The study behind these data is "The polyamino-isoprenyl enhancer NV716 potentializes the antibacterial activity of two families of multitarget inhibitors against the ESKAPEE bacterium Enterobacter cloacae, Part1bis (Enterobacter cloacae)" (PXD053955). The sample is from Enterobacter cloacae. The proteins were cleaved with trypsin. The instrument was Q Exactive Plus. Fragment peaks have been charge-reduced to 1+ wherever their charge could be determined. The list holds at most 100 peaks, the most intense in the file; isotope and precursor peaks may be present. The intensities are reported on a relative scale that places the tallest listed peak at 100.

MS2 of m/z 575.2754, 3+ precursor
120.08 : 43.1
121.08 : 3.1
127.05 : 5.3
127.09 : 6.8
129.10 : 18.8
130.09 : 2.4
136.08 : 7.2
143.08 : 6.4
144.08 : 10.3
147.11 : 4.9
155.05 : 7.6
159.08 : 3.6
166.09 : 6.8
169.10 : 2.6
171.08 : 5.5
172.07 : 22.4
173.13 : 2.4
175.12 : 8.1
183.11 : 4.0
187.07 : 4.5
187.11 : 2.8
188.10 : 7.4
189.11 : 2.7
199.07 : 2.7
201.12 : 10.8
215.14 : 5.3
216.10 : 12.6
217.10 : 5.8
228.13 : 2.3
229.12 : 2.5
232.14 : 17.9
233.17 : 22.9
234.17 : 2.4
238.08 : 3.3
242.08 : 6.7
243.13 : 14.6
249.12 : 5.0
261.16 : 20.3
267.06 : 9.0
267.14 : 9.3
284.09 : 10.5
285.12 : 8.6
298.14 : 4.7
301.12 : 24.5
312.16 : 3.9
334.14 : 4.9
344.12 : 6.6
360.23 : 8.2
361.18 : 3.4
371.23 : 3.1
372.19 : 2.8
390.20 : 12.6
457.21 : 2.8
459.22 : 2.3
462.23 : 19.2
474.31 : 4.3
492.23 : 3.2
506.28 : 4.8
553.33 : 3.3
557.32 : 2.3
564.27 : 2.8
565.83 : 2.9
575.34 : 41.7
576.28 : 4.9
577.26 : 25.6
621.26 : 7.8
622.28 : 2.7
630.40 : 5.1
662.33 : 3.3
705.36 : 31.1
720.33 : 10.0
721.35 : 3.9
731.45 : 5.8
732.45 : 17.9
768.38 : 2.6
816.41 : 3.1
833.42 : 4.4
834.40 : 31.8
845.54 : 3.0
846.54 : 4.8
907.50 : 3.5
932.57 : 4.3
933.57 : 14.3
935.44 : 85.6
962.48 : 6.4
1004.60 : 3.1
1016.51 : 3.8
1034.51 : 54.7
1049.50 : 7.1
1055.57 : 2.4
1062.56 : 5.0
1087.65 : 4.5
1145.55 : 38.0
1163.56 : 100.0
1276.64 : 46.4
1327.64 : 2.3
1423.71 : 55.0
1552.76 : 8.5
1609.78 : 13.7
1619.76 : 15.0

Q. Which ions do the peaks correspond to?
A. 1163.56 (y10) | 935.44 (y8) | 1423.71 (y12) | 1034.51 (y9) | 1276.64 (y11) | 120.08 (imm. F) | 1145.55 (y10-H2O) | 834.40 (y7) | 705.36 (y6) | 577.26 (y5) | 301.12 (b3) | 233.17 (int(FI-CO)) | 172.07 (b2) | 261.16 (int(FI)) | 462.23 (y4) | 232.14 (y2) | 243.13 (int(IE)) | 1609.78 (y14) | 390.20 (int(EFI)) | 201.12 (int(VT)) | 284.09 (b3-NH3) | 144.08 (a2) | 1552.76 (y13) | 175.12 (y1) | 155.05 (b2-NH3) | 215.14 (int(IE-CO)) | 334.14 (int(GEF)) | 187.07 (int(GE)) | 183.11 (int(VT-H2O)) | 1016.51 (y9-H2O) | 159.08 (int(GE-CO)) | 361.18 (y3) | 121.08 (imm. F M+1) | 372.19 (int(EFI-H2O)) | 229.12 (int(EV)) | 173.13 (int(VT-CO)) | 234.17 (int(FI-CO) M+1) | 459.22 (y8-H2O^2)

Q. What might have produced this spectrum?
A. NGEFIEVTEKDTEGR
Confidence: 99%

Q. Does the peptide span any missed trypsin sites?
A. 1: after K10.

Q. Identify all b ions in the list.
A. b2 and b3.

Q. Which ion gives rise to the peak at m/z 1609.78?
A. The ion y14 accounts for m/z 1609.78: the last 14 residues (GEFIEVTEKDTEGR), charge 1+.

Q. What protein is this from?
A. Alkyl hydroperoxide reductase C (ahpC, A0AAW6SCR3), residues 18 to 32.